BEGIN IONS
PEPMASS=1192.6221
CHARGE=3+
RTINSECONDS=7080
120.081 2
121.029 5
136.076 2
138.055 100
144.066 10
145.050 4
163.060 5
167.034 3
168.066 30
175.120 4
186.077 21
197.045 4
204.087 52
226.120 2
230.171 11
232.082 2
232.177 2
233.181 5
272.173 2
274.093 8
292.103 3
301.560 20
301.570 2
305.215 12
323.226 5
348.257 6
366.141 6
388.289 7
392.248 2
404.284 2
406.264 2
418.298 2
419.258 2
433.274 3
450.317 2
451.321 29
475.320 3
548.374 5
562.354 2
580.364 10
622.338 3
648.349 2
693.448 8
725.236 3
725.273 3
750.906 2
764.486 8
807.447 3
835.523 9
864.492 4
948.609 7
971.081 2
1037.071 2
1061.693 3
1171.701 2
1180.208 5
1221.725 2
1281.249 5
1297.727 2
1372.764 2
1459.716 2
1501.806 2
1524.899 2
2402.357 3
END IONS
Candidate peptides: none found
Observed mass: 3574.844 Da

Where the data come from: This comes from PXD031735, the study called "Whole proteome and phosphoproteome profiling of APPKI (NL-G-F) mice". The biological material was derived from Mus musculus. Sample details: material: brain. Digestion was done with trypsin. The instrument was Q Exactive HF, and the fragmentation method was HCD.